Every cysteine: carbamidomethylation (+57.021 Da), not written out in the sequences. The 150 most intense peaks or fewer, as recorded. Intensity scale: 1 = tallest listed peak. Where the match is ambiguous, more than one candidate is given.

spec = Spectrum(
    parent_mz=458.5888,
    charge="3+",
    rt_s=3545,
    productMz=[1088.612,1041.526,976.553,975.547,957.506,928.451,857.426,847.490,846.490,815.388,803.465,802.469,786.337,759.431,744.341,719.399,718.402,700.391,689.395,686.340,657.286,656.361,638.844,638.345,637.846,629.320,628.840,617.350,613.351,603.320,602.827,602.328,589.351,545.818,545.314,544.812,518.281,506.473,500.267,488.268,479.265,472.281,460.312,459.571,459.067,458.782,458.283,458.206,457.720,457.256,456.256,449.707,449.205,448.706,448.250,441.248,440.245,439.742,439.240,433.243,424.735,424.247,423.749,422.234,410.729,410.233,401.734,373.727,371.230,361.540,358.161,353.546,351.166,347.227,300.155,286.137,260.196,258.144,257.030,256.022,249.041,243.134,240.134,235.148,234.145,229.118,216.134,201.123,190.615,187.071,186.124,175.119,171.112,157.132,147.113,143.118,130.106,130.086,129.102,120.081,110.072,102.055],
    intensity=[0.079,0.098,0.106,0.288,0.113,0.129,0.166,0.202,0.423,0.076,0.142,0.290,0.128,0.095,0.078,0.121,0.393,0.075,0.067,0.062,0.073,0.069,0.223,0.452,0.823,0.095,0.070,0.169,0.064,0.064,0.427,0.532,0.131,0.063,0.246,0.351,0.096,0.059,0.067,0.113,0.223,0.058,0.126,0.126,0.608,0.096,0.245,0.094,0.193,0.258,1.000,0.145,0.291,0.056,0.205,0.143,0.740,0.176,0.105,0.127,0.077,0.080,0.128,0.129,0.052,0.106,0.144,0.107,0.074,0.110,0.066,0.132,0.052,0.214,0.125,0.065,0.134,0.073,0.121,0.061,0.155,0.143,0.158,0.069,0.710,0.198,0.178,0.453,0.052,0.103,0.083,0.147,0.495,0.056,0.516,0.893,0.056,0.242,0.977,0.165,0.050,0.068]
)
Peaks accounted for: 147.113 y1, 234.145 y2, 347.227 y3, 460.312 y4, 589.351 y5, 718.402 y6, 846.490 y7, 423.749 y7²⁺, 975.547 y8, 488.268 y8²⁺, 1088.612 y9, 544.812 y9²⁺, 602.328 y10²⁺, 637.846 y11²⁺, 171.112 b2, 286.137 b3, 656.361 b6, 129.102 y1-H2O, 130.086 y1-NH3, 216.134 y2-H2O, 700.391 y6-H2O, 479.265 y8-H2O²⁺, 628.840 y11-H2O²⁺, 449.205 b8-NH3²⁺, 143.118 a2, 258.144 a3, 187.071 AD internal, 201.123 LS internal, 229.118 DL internal, 243.134 LE internal, 300.155 ADL internal, 358.161 DLE internal, 371.230 LEK internal, 500.267 LEKE internal, 102.055 immonium E, 130.106 y1-H2O 13C, 235.148 y2 13C, 424.247 y7²⁺ 13C, 449.707 b8-NH3²⁺ 13C, 545.314 y9²⁺ 13C, 545.818 y9²⁺ 13C2, 602.827 y10²⁺ 13C, 638.345 y11²⁺ 13C, 638.844 y11²⁺ 13C2, 719.399 y6 13C, 847.490 y7 13C, 976.553 y8 13C
Assignment: VADLEKEELLSK
Probability correct: 99%
Formula: C60H104N14O22
Precursor error: -0.3 ppm
Intensity explained: 59%
Bond coverage: 11 of 11
Precursor neutral mass: 1372.745 Da

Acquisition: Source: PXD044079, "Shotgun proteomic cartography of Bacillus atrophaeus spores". The sample originates from Bacillus atrophaeus ATCC 9372. Recorded for this sample: strain: ATCC 9372; material: spores; extract: SDS-PAGE single band, trypsin digest. The proteins were cleaved with trypsin. Instrument of acquisition: Q Exactive HF.